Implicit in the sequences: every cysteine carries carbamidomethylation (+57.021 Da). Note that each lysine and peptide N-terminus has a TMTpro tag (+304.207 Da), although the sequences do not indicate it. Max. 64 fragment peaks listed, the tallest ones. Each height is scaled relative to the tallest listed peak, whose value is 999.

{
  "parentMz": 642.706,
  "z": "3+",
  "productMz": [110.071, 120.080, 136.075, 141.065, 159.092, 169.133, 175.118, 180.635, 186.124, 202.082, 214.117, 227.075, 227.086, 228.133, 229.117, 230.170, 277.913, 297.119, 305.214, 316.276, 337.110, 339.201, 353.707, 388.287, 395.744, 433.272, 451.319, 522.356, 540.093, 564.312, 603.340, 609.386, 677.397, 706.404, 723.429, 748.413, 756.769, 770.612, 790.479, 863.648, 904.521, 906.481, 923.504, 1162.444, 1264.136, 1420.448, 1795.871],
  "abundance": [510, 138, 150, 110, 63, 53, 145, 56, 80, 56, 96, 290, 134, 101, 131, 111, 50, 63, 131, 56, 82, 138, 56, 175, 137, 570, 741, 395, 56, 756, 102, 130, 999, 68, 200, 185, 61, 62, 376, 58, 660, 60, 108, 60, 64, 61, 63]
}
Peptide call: QMLLNVEANSAK [firm]
Mods: only the fixed ones
Intensity explained: 64%
Bonds covered: 10 of 11
Protein match: Fibronectin type III and SPRY domain-containing protein 1 (Fsd1, A0A9K3Y875)
Position in protein: 31-42
Taxon: Rattus norvegicus
Observed mass: 1925.096 Da
Residues the ladder does not order: E7-A8
Peak assignments: b3 677.40; b2 564.31; y1 451.32; b5 904.52; b1 433.27; y2 522.36; b4 790.48; y4 723.43; int. VE 229.12; cleaved tag 305.21; y3 609.39; y6 923.50; int. LN 228.13; int. NV 214.12; int. NV-28 186.12; y4-17 706.40; y6-17 906.48; y4-17^2 353.71; int. NS 202.08

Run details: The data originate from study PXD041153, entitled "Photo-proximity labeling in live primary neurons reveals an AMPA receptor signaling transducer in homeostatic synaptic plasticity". Source species: Rattus norvegicus. Sample conditions: material: primary neurons. Protease: trypsin. Source instrument: Orbitrap Exploris 480. Fragment peaks have been charge-reduced to 1+ wherever their charge could be determined.